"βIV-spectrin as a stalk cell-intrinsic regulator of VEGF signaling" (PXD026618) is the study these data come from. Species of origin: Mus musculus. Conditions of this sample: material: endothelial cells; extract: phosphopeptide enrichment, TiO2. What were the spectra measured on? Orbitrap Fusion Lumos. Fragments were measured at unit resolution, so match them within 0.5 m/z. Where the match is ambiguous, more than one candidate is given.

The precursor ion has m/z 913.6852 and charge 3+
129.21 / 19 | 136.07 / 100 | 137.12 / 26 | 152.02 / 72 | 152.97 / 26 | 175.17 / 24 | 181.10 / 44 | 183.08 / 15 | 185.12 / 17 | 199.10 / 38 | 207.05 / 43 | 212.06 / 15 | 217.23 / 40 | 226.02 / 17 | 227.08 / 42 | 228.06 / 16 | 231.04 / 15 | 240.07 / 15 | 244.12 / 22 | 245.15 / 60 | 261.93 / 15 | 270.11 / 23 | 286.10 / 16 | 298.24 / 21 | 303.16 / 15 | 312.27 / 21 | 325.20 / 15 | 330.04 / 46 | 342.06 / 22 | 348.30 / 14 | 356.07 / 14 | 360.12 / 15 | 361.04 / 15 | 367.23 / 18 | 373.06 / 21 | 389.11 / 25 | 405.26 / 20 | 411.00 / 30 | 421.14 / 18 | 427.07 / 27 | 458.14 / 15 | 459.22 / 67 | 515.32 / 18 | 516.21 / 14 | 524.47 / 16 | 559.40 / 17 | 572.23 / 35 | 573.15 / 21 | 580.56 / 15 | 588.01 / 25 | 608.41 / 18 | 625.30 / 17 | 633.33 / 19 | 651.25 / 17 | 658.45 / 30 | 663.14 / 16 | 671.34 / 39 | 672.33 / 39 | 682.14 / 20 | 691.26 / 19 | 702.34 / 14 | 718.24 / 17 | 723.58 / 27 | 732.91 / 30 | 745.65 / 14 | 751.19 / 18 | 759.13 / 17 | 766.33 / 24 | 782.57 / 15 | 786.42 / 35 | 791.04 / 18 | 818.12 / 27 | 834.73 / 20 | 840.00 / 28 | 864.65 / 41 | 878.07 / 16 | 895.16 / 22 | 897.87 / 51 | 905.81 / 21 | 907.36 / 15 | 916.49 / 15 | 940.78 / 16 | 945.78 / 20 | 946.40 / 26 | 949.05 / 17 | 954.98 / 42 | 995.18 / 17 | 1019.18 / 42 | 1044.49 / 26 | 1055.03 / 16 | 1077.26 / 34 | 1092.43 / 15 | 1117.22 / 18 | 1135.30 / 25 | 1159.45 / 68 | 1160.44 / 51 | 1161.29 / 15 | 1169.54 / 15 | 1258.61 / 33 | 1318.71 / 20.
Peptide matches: {"EDEDDEDDDVS(ph)HVDEEDVLGVQR": "99%"}
Explained intensity: 27%
Protein: Peroxisomal membrane protein PEX14 (Pex14, Q9R0A0)
Taxon: Mus musculus
Neutral mass: 2738.034 Da
Fragment annotation: 175.17 -> y1, 303.16 -> y2, 152.02 -> y2++, 459.22 -> y4, 572.23 -> y5, 671.34 -> y6, 786.42 -> y7, 458.14 -> y8++, 1044.49 -> y9, 1159.45 -> y10, 1258.61 -> y11, 946.40 -> y16++, 791.04 -> b13++, 1169.54 -> b20++, 286.10 -> y2-NH3, 840.00 -> y15-H3PO4++, 954.98 -> y17-H3PO4++, 356.07 -> b3-H2O, 245.15 -> b2 or b4++, 1160.44 -> y10 isotope